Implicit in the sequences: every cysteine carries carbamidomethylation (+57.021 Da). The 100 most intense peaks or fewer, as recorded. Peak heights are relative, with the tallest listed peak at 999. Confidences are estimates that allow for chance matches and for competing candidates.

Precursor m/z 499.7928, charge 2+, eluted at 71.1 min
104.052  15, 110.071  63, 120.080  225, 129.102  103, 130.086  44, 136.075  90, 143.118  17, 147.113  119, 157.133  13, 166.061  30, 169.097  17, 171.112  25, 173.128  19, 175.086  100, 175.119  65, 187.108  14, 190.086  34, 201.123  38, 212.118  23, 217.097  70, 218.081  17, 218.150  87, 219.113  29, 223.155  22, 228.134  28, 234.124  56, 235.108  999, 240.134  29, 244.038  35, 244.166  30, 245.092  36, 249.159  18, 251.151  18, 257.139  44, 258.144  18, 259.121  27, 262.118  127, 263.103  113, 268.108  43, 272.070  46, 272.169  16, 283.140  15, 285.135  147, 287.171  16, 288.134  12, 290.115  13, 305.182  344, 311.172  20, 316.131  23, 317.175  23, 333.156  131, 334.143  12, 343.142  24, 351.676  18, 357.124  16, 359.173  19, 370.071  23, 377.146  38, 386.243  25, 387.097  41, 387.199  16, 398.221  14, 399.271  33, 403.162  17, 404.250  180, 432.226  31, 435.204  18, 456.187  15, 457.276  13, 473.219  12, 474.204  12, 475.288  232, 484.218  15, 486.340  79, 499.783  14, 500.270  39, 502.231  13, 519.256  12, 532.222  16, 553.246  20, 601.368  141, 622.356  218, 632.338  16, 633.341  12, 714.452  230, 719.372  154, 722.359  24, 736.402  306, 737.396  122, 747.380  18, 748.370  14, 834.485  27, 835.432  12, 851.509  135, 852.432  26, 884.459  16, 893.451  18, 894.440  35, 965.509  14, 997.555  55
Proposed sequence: FHIDLVVR
How sure: 0.80
Next best: FHLDIVVR 0.20
These differ only by I and L, which have the same mass.
Precursor neutral mass: 997.571 Da
Fragment matches for the first candidate:
  175.119 y1
  486.340 y4
  601.368 y5
  714.452 y6
  851.509 y7
  285.135 b2
  398.221 b3
  834.485 y7-NH3
  257.139 a2
  110.071 immonium H
  120.080 immonium F
  258.144 a2 M+1
Looks chimeric with: DFNFAVSAK/2 at m/z 499.75, with y1 147.113, y2 218.150, b2 263.103, y3 305.182, b3 377.146, y4 404.250, y5 475.288, y6 622.356, y7 736.402

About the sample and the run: Sample details: organism: Cuerna striata; material: spermatostyles (pooled from several males); extract: SDS-PAGE gel slice, in-gel tryptic digest; fraction: gel slice 3. Cleavage enzyme: trypsin. Instrument | Orbitrap Fusion Lumos.